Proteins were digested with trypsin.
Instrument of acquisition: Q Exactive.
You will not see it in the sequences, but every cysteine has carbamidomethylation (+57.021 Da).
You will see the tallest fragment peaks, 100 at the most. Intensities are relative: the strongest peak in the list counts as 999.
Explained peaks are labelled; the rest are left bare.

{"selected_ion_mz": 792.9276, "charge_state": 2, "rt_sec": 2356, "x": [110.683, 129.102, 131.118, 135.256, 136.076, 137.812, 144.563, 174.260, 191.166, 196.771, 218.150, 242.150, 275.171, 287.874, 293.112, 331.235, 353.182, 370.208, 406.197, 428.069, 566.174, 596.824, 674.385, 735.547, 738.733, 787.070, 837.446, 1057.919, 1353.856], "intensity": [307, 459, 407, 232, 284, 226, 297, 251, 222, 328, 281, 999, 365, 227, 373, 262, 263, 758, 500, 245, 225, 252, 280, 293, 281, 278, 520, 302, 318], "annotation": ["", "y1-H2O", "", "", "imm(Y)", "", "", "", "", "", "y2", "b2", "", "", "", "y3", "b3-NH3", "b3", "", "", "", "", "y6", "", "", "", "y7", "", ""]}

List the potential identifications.
  LQQIQHYTNQLAK 0.99